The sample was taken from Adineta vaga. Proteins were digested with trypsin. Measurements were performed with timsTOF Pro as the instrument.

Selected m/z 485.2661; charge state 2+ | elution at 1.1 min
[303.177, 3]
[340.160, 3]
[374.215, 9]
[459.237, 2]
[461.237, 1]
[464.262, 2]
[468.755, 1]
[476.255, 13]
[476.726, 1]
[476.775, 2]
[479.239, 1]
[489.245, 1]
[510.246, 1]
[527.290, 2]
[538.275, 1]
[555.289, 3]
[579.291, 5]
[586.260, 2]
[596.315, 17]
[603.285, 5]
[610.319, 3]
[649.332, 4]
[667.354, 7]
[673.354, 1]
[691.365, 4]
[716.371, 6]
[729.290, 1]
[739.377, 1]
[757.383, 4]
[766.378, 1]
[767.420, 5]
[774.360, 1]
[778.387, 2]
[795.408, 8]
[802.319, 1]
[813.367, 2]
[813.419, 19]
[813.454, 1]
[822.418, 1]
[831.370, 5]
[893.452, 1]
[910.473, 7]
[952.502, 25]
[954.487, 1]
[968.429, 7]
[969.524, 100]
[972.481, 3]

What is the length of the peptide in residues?
It contains 8 residues.

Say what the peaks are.
303.177 -> y2 | 374.215 -> y3 | 464.262 -> b4-NH3 | 476.255 -> p-H2O 2+ | 489.245 -> y4 | 579.291 -> b5-NH3 | 586.260 -> y5-NH3 | 596.315 -> b5 | 603.285 -> y5 | 667.354 -> b6 | 716.371 -> y6 | 767.420 -> a7 | 778.387 -> b7-NH3 | 795.408 -> b7 | 813.419 -> y7 | 969.524 -> p

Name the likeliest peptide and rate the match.
1. RPLNDAQR [firm]

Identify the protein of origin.
Protein argonaute-1 (EDS130_LOCUS2911, A0A813Q6S3, Adineta ricciae), residues 1627 to 1634 (not unique: other genes encoding it, 17).

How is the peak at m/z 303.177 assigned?
m/z 303.177 is y2: the last 2 residues (QR), charge 1+.